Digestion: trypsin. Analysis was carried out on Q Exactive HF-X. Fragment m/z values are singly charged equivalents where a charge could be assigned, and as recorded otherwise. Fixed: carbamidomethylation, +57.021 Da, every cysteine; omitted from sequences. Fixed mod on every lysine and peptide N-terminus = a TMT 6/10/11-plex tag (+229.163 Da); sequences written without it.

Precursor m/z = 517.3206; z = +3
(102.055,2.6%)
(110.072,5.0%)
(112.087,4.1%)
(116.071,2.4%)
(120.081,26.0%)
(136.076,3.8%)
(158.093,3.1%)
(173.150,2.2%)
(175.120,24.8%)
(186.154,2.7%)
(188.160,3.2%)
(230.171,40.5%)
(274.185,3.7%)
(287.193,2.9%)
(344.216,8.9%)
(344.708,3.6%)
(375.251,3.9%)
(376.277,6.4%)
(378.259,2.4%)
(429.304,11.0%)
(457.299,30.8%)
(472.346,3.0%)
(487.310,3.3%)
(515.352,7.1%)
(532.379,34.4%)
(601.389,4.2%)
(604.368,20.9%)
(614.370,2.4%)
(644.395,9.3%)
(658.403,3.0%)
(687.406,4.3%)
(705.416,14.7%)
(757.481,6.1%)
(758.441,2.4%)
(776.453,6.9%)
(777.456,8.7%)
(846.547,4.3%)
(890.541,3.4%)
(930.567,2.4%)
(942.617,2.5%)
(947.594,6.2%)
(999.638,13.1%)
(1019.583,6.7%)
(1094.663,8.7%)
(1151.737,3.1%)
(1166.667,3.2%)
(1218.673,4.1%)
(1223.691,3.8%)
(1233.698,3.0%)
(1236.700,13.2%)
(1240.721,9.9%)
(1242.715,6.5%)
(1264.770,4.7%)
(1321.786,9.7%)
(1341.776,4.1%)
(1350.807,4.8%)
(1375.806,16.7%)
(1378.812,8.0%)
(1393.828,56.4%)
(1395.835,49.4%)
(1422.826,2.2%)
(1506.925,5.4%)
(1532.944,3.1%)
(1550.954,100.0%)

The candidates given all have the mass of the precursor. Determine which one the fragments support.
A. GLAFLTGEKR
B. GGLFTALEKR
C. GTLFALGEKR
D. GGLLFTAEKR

Choose B, GGLFTALEKR. Matched b and y ions per candidate: 3 for A, 8 for B, 3 for C and 5 for D.

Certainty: very high
Ions assigned:
- 102.055: imm E
- 112.087: imm R-NH3
- 120.081: imm F
- 158.093: y1-NH3
- 175.120: y1
- 230.171: cleaved tag
- 287.193: b1
- 344.216: b2
- 429.304: a3
- 457.299: b3
- 515.352: y2-NH3
- 532.379: y2
- 604.368: b4
- 644.395: y3-NH3
- 687.406: b5-H2O
- 705.416: b5
- 757.481: y4-NH3
- 758.441: b6-H2O
- 776.453: b6